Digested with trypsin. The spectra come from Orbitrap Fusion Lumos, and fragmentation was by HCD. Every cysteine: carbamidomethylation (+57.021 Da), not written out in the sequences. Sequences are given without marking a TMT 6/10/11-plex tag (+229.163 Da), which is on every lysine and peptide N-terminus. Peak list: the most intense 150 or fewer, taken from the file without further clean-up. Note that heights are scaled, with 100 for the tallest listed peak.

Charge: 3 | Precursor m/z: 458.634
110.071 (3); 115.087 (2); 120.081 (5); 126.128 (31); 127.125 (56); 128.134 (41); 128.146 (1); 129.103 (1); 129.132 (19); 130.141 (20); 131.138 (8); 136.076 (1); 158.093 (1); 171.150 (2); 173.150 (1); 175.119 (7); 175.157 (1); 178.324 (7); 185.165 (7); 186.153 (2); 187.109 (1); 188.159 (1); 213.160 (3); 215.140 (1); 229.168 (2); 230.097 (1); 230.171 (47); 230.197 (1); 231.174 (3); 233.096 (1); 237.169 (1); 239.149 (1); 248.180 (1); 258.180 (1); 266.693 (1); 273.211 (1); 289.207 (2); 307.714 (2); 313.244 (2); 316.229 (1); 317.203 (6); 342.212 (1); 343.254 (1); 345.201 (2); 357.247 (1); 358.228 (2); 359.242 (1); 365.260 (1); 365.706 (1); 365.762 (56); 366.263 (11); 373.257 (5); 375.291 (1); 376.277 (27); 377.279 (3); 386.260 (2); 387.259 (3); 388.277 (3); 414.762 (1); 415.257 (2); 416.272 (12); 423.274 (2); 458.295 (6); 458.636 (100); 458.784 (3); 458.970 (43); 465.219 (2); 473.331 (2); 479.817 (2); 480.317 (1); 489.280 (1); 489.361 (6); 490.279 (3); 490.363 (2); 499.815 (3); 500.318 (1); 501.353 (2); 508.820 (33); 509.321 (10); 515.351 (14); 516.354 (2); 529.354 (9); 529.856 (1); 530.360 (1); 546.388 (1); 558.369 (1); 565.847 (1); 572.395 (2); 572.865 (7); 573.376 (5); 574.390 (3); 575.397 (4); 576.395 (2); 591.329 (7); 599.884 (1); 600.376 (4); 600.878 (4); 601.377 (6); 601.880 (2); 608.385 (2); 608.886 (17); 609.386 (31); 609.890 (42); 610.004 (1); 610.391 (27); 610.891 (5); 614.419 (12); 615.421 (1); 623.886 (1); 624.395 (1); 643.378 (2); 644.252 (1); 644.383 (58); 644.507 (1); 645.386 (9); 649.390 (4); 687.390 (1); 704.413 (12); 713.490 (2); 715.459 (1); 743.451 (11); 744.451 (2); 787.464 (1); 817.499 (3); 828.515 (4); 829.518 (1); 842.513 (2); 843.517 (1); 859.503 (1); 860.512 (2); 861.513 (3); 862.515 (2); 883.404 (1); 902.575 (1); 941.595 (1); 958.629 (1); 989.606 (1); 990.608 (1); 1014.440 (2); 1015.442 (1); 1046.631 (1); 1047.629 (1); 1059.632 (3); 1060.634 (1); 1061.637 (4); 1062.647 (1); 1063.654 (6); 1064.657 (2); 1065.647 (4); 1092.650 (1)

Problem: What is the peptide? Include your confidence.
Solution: SVLDVVRK
Estimated confidence: 99%

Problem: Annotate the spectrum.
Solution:
m/z 126.13: reporter ion
m/z 127.13: reporter ion
m/z 128.13: reporter ion
m/z 129.13: reporter ion
m/z 130.14: reporter ion
m/z 131.14: reporter ion
m/z 185.17: internal VL-28
m/z 213.16: internal VL
m/z 230.17: intact tag
m/z 231.17: intact tag isotope
m/z 258.18: y2-17^2+
m/z 266.69: y2^2+
m/z 289.21: a1
m/z 307.71: y3-17^2+
m/z 316.23: y3^2+
m/z 317.20: b1
m/z 357.25: y4-17^2+
m/z 365.76: y4^2+
m/z 366.26: y4^2+ isotope
m/z 376.28: y1
m/z 377.28: y1 isotope
m/z 388.28: a2
m/z 414.76: y5-17^2+
m/z 416.27: b2
m/z 423.27: y5^2+
m/z 458.64: parent^3+
m/z 458.97: parent^3+ isotope
m/z 479.82: y6^2+
m/z 480.32: y6^2+ isotope
m/z 499.82: b7^2+
m/z 500.32: b7^2+ isotope
m/z 515.35: y2-17
m/z 516.35: y2-17 isotope
m/z 529.35: b3
m/z 530.36: b3 isotope
m/z 614.42: y3-17
m/z 615.42: y3-17 isotope
m/z 644.38: b4
m/z 645.39: b4 isotope
m/z 713.49: y4-17
m/z 715.46: a5
m/z 743.45: b5
m/z 744.45: b5 isotope
m/z 828.52: y5-17
m/z 829.52: y5-17 isotope
m/z 842.51: b6
m/z 843.52: b6 isotope
m/z 941.60: y6-17
m/z 958.63: y6

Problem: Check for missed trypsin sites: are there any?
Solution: Total missed: 1 (after R7).

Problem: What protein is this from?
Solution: Tubulin beta-3 chain (TUBB3, Q13509), residues 115 to 122; it is shared, with other genes numbering 4.

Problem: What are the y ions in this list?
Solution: y1, y2, y3, y4, y5 and y6.

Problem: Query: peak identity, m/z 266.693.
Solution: Ion: y2^2+. m/z: 266.693. Corresponds to the last 2 residues (RK), charge 2+.